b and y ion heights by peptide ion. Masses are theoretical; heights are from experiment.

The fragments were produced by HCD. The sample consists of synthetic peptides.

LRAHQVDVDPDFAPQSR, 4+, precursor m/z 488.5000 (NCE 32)
• 487.262 → 999 [y4]
• 517.773 → 739 [b9++]
• 623.812 → 529 [b11++]
• 244.135 → 340 [y4++]
• 410.725 → 210 [b7++]
• 558.299 → 130 [y5]
• 1034.538 → 120 [b9]
• 460.259 → 100 [b8++]
• 390.210 → 90 [y3]
• 303.677 → 60 [b5++]
• 478.288 → 60 [b4]
• 697.347 → 60 [b12++]
• 820.442 → 60 [b7]
• 353.211 → 50 [b6++]
• 606.347 → 50 [b5]
• 919.511 → 50 [b8]
• 1246.617 → 50 [b11]
• 175.119 → 40 [y1]
• 262.151 → 40 [y2]
• 566.299 → 40 [b10++]
• 279.653 → 30 [y5++]
• 270.192 → 10 [b2]

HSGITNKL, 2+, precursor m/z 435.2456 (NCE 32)
• 225.098 → 999 [b2]
• 282.120 → 360 [b3]
• 395.204 → 200 [b4]
• 645.393 → 200 [y6]
• 260.197 → 140 [y2]
• 496.251 → 100 [b5]
• 475.287 → 80 [y4]
• 132.102 → 70 [y1]
• 374.240 → 50 [y3]
• 198.106 → 20 [b4++]
• 369.698 → 20 [b7++]
• 588.372 → 20 [y5]
• 738.389 → 20 [b7]

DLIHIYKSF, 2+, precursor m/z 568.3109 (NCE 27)
• 397.713 → 999 [y6++]
• 253.118 → 879 [y2]
• 794.420 → 809 [y6]
• 479.261 → 769 [b4]
• 592.345 → 719 [b5]
• 229.118 → 679 [b2]
• 454.255 → 609 [y7++]
• 485.771 → 480 [b8++]
• 544.277 → 450 [y4]
• 657.361 → 430 [y5]
• 755.409 → 420 [b6]
• 166.086 → 390 [y1]
• 883.504 → 310 [b7]
• 381.213 → 260 [y3]
• 510.797 → 190 [y8++]
• 342.202 → 130 [b3]
• 907.504 → 130 [y7]
• 442.255 → 70 [b7++]
• 970.536 → 70 [b8]

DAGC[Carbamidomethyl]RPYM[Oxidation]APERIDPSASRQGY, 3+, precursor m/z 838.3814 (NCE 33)
• 865.416 → 999 [y8]
• 824.864 → 482 [b14++]
• 560.225 → 103 [b5]
• 738.365 → 86 [y13++]
• 767.350 → 86 [b13++]
• 625.318 → 69 [y11++]
• 182.081 → 52 [y1]
• 187.071 → 52 [b2]
• 433.212 → 52 [y8++]
• 768.363 → 52 [y7]
• 773.884 → 52 [y14++]
• 977.460 → 52 [y17++]
• 239.103 → 34 [y2]
• 610.294 → 34 [y5]
• 681.331 → 34 [y6]
• 710.808 → 34 [b12++]
• 847.402 → 34 [y15++]
• 980.443 → 34 [y9]
• 367.161 → 17 [y3]
• 820.341 → 17 [b7]

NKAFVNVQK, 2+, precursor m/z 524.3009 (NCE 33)
• 147.113 → 999 [y1]
• 734.420 → 969 [y6]
• 488.283 → 500 [y4]
• 314.182 → 450 [b3]
• 587.351 → 430 [y5]
• 275.171 → 410 [y2]
• 243.145 → 380 [b2]
• 467.279 → 290 [y8++]
• 674.362 → 260 [b6]
• 374.240 → 250 [y3]
• 461.251 → 140 [b4]
• 560.319 → 140 [b5]
• 773.430 → 120 [b7]
• 901.489 → 70 [b8]

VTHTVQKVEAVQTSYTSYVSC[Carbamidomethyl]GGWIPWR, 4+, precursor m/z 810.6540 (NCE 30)
• 458.251 → 999 [y3]
• 1118.520 → 449 [y9]
• 871.457 → 387 [y7]
• 571.335 → 204 [y4]
• 814.436 → 204 [y6]
• 175.119 → 184 [y1]
• 1031.488 → 184 [y8]
• 757.414 → 122 [y5]
• 1109.523 → 122 [y19++]
• 754.907 → 102 [b14++]
• 930.479 → 102 [b17++]
• 886.963 → 82 [b16++]
• 1093.600 → 82 [b10]
• 1192.668 → 82 [b11]
• 1217.588 → 82 [y10]
• 538.298 → 41 [b5]
• 596.838 → 41 [b11++]
• 660.867 → 41 [b12++]
• 666.357 → 41 [b6]
• 836.439 → 41 [b15++]
• 201.123 → 20 [b2]
• 338.182 → 20 [b3]
• 361.198 → 20 [y2]
• 711.391 → 20 [b13++]

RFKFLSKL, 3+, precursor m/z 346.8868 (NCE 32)
• 304.177 → 999 [b2]
• 432.272 → 999 [b3]
• 347.229 → 766 [y3]
• 260.197 → 602 [y2]
• 132.102 → 397 [y1]
• 290.174 → 397 [b4++]
• 579.340 → 260 [b4]
• 460.313 → 246 [y4]
• 692.424 → 137 [b5]
• 346.716 → 96 [b5++]
• 779.456 → 82 [b6]